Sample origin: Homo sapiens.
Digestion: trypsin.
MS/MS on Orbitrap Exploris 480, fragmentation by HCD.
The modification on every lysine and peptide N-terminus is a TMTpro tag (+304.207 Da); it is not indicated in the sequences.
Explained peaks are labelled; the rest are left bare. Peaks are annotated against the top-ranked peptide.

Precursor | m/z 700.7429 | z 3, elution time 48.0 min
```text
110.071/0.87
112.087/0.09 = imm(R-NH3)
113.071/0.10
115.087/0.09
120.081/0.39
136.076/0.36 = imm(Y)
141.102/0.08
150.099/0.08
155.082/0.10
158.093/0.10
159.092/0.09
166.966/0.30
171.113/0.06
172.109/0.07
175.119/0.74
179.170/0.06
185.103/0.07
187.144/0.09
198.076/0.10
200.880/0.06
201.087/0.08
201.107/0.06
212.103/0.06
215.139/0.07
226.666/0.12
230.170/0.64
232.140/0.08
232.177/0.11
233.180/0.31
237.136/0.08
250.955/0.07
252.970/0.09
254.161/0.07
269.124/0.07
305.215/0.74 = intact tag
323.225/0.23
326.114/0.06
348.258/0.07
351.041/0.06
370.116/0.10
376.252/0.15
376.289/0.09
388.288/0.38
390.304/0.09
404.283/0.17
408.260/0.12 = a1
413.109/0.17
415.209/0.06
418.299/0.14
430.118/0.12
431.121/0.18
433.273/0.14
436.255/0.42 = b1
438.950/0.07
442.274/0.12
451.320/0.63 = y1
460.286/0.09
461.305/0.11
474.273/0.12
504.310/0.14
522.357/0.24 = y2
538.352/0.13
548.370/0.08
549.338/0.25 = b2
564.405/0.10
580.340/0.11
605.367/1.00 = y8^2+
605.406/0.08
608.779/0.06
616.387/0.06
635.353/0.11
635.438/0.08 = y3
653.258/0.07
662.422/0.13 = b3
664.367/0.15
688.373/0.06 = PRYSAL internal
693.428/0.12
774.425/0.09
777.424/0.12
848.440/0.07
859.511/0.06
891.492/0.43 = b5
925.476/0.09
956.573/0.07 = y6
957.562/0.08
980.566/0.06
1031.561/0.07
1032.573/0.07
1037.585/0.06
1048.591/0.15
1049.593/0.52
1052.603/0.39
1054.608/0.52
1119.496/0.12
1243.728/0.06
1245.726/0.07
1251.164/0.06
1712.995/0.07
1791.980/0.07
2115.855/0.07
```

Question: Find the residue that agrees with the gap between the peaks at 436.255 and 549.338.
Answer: The observed gap, 113.083, agrees with the residue mass of leucine or isoleucine (L/I), 113.084.

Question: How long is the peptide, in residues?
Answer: 13 residues in total.

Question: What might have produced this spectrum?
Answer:
1. MIINDPRYSALAK - high, 99%

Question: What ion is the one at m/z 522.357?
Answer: m/z 522.357 is due to y2, that is, the last 2 residues (AK), charge 1+.